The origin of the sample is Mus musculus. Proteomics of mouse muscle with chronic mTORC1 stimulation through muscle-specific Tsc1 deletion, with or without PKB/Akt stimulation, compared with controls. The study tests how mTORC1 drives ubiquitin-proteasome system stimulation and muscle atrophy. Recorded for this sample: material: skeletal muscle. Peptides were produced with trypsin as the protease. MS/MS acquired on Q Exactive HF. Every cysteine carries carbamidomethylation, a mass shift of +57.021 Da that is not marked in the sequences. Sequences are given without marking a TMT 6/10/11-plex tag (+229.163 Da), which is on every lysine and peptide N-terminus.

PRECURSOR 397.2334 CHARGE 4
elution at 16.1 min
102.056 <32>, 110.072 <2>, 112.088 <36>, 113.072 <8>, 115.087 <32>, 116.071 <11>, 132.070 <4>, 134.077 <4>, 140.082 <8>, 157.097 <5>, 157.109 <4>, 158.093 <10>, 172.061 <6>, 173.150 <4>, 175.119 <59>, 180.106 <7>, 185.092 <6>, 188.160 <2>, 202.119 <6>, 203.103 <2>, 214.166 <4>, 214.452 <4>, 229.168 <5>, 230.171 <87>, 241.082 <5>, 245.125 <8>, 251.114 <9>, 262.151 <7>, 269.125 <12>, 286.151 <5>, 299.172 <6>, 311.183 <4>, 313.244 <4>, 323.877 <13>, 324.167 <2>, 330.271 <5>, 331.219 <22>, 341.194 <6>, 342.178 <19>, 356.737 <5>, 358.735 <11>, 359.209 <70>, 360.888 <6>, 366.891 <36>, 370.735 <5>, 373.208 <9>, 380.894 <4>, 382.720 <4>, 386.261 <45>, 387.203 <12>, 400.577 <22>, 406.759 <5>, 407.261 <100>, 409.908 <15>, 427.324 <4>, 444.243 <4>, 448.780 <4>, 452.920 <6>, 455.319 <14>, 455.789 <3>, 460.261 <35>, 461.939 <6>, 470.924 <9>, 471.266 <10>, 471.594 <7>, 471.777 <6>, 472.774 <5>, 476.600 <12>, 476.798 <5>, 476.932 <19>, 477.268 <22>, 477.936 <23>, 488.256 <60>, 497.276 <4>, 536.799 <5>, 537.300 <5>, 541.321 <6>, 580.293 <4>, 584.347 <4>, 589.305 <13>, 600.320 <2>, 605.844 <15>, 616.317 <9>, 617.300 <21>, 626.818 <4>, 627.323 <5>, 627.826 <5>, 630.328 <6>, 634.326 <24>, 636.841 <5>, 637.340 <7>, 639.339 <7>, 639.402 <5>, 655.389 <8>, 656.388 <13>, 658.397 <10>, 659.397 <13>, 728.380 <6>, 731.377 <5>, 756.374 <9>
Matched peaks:
- E immonium, 102.056
- R-NH3 immonium, 112.088
- int(PS-CO), 157.097
- y(1)-H2O, 157.109
- y(1)-NH3, 158.093
- y(1), 175.119
- y(3)^2, 180.106
- int(PS), 185.092
- tag ion, 230.171
- y(2)-NH3, 245.125
- y(2), 262.151
- int(ER), 286.151
- y(6)^3, 323.877
- a(1), 331.219
- y(3)-H2O, 341.194
- y(3)-NH3, 342.178
- y(4)^2, 358.735
- b(1), 359.209
- y(7)^3, 366.891
- b(4)^2, 387.203
- y(5)^2, 407.261
- b(6)^3, 409.908
- int(PK-CO), 427.324
- int(PK), 455.319
- a(2), 460.261
- b(8)^3, 471.266
- y(6)-NH3^2, 476.798
- b(2), 488.256
- y(7)-NH3^2, 541.321
- a(3), 589.305
- b(6)-NH3^2, 605.844
- b(3), 617.300
- int(PKPS), 639.402
- b(4)-NH3, 756.374
Ranking:
- EEERPKPSR (confidence 99%)
Mods: only the fixed ones | Elemental formula: C62[13C]8H118N18[15N]2O21 | Monoisotopic mass: 1584.8989 Da | Mass error: +3.5 ppm | Share of listed intensity explained: 59% | Bonds covered: 8 of 8 | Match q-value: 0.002 | Taxon: Mus musculus | Measured neutral mass: 1584.904 Da